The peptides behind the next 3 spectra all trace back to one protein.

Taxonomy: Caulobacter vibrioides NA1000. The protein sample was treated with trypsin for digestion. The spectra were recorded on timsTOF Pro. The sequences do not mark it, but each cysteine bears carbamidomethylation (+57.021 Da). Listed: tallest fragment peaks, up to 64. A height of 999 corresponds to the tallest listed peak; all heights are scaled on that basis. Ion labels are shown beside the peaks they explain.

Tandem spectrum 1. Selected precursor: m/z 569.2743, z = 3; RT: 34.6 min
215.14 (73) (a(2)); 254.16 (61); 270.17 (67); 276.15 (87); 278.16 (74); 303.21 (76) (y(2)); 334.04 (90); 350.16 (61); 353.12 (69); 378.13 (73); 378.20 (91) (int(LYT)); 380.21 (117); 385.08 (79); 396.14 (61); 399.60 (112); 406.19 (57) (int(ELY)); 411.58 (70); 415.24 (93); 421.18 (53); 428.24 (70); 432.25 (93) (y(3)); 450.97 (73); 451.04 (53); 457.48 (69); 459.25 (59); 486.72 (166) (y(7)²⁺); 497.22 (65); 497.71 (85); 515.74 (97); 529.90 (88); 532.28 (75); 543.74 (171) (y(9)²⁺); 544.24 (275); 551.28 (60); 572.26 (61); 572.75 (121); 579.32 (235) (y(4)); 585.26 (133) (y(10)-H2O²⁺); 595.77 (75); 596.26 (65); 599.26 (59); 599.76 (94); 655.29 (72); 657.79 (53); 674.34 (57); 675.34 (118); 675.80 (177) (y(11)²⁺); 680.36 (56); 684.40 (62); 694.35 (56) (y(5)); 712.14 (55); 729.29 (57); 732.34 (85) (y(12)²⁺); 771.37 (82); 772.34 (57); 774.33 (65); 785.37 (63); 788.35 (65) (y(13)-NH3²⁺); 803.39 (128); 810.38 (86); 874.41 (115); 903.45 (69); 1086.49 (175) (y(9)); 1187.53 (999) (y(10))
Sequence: LELYTGGYDDFEKR
Conf.: 99%
Competing matches: -

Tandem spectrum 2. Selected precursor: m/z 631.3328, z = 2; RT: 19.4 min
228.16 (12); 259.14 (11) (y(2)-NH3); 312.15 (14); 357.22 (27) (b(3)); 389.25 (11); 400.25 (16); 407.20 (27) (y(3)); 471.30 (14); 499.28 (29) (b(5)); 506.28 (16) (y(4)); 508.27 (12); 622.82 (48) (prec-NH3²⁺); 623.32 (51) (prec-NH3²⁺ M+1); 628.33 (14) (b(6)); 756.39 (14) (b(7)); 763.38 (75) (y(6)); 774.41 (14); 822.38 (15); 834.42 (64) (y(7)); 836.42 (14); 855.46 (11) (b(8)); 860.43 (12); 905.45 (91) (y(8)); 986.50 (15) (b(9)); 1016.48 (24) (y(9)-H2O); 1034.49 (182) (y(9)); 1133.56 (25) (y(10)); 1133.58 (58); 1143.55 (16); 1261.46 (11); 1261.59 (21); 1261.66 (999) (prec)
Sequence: KVEAAEQVMTR
Conf.: 99%
Competing matches: -

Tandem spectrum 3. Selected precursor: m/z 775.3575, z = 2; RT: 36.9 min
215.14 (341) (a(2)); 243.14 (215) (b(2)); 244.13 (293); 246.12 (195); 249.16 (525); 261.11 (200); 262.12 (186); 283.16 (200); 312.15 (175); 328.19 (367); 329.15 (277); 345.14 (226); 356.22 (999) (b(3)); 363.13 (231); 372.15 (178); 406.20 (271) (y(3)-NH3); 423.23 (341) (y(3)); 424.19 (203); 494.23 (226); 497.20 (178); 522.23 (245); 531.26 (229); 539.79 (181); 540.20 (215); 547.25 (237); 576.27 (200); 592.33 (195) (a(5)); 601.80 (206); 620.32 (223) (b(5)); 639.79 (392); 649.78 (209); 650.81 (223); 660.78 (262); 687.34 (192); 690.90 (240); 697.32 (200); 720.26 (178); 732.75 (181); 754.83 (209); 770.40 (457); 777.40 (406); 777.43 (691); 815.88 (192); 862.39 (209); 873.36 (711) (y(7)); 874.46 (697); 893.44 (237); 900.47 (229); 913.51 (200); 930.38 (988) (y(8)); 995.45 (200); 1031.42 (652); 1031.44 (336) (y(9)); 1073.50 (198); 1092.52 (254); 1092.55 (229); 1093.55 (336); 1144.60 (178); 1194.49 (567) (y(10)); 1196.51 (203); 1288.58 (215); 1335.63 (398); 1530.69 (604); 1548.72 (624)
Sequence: LELYTGGYDDFEK
Conf.: 99%
Competing matches: -

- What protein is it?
  ABC transporter ATP-binding protein (CCNA_01769, A0A0H3C913).

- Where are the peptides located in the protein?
  LELYTGGYDDFEK (220-232), LELYTGGYDDFEKR (220-233), KVEAAEQVMTR (553-563).

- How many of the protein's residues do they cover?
  25 of 621 residues covered (4%).